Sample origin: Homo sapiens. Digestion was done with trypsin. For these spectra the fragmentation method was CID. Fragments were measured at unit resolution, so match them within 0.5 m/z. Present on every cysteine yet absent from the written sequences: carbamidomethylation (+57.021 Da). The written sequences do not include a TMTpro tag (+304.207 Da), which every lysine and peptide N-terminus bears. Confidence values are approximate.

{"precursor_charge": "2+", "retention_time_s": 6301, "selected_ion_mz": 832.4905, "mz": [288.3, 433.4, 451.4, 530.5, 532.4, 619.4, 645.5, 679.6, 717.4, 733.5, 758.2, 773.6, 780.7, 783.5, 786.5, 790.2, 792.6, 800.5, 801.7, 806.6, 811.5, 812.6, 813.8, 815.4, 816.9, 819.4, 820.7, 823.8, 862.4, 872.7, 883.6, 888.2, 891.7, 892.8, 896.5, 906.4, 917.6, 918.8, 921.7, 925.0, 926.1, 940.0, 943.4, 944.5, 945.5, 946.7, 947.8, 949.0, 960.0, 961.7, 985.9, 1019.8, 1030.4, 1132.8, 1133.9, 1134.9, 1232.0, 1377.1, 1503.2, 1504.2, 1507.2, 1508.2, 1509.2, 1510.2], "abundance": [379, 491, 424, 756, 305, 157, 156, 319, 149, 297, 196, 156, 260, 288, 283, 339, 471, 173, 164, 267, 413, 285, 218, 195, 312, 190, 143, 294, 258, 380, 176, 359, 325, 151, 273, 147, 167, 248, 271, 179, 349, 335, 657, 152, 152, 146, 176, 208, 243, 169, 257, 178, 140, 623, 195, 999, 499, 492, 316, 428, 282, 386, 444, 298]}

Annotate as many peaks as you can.
m/z 530.5: y4
m/z 1132.8: y9
m/z 1232.0: y10
m/z 433.4: b1
m/z 792.6: b4
m/z 872.7: y7
m/z 288.3: y2
m/z 891.7: b5
m/z 679.6: b3
m/z 532.4: b2
m/z 823.8: prec-H2O²⁺
m/z 1133.9: y9 iso1
m/z 1019.8: b6
m/z 645.5: y5
m/z 773.6: y6
m/z 892.8: b5 iso1

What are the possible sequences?
QVFIVQDLEIR
ID confidence: 99%

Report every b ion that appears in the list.
b1, b2, b3, b4, b5 and b6.

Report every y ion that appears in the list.
y2, y4, y5, y6, y7, y9 and y10.

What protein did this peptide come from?
Autophagy-related protein 2 homolog B (ATG2B, Q96BY7), residues 1641 to 1651.

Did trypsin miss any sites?
Zero.